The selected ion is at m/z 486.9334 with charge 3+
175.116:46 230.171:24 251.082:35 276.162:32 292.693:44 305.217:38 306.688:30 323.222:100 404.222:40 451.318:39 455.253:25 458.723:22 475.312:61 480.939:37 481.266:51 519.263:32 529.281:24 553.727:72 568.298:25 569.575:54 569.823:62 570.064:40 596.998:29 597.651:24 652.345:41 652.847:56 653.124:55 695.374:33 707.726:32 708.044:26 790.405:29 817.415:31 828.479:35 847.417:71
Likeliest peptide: (+304.21)-IGHGGTLDSAAR
How sure: fairly confident, 90%
PTMs: a TMTpro tag on the N-terminus
Molecular formula: C55[13C]7H104N18[15N]2O20
Monoisotopic mass: 1457.7911 Da
Measured neutral mass: 1457.778 Da
Ion assignments:
175.116 46 y(1)
230.171 24 unassigned
251.082 35 unassigned
276.162 32 unassigned
292.693 44 unassigned
305.217 38 unassigned
306.688 30 b(3)²⁺
323.222 100 unassigned
404.222 40 y(4)
451.318 39 unassigned
455.253 25 unassigned
458.723 22 unassigned
475.312 61 b(2)
480.939 37 p-H2O³⁺
481.266 51 p-NH3³⁺
519.263 32 unassigned
529.281 24 unassigned
553.727 72 unassigned
568.298 25 unassigned
569.575 54 unassigned
569.823 62 unassigned
570.064 40 unassigned
596.998 29 unassigned
597.651 24 unassigned
652.345 41 unassigned
652.847 56 unassigned
653.124 55 unassigned
695.374 33 unassigned
707.726 32 unassigned
708.044 26 unassigned
790.405 29 y(8)
817.415 31 unassigned
828.479 35 unassigned
847.417 71 y(9)

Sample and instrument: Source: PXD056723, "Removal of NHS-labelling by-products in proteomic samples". Species in the dataset: Homo sapiens and Bos taurus. Recorded for this sample: strain: Expi293; material: cell line tryptic peptides; treatment: Tris quench. Digestion was done with trypsin. Setup: Orbitrap Ascend, HCD.